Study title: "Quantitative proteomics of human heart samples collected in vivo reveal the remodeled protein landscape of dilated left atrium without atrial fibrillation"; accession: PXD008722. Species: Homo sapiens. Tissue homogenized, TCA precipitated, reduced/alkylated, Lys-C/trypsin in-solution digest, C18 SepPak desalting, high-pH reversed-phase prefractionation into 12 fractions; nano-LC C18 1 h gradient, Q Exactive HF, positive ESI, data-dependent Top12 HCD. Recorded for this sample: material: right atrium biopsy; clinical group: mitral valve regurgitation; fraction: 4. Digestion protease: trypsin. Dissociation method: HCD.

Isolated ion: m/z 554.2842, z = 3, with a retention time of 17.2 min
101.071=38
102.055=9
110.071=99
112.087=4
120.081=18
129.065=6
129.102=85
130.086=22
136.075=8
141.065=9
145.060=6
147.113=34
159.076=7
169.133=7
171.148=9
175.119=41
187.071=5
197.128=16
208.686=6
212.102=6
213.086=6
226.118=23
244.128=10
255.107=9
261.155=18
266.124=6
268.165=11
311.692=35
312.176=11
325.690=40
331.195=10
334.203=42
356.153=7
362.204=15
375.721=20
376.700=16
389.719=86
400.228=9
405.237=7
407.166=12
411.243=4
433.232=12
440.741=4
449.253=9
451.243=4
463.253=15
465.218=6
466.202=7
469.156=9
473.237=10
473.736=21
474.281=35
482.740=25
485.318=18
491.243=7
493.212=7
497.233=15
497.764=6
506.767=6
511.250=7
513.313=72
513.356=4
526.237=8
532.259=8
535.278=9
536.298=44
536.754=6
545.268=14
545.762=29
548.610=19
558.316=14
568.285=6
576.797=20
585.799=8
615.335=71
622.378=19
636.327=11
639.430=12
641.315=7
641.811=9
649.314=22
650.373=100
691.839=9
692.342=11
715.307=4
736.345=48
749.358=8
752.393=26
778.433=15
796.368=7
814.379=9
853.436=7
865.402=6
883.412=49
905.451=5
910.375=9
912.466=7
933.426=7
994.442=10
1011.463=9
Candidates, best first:
* SRGVLHQFSGTETNK (99%)
PTMs: none | Theoretical neutral mass: 1659.8329 Da | Mass error: -1.3 ppm | Matched intensity: 58% | Backbone bonds with an ion: 11 of 14 | Protein match: Adenylate kinase 4, mitochondrial (AK4, P27144) | Taxon: Homo sapiens | Neutral mass: 1659.831 Da
Marked peaks:
Q immonium 101.071
E immonium 102.055
H immonium 110.071
R-NH3 immonium 112.087
F immonium 120.081
y_1-H2O 129.102
y_1-NH3 130.086
int(GT-H2O) 141.065
int(SG) 145.060
y_1 147.113
int(GT) 159.076
y_2-NH3 244.128
y_2 261.155
int(HQ) 266.124
b_6^2 325.690
y_3 362.204
b_7^2 389.719
b_4 400.228
b_8^2 463.253
y_4-H2O 473.237
a_5 485.318
y_4 491.243
y_9-H2O^2 497.233
b_9-H2O^2 497.764
b_9^2 506.767
b_5 513.313
b_10^2 535.278
parent-NH3^3 548.610
b_11-H2O^2 576.797
b_11^2 585.799
a_6 622.378
b_12-H2O^2 641.315
b_12-NH3^2 641.811
y_6 649.314
b_6 650.373
b_13-H2O^2 691.839
b_13-NH3^2 692.342
y_7 736.345
b_14-NH3^2 749.358
b_7 778.433
y_8-H2O 865.402
y_8 883.412
y_9-NH3 994.442
y_9 1011.463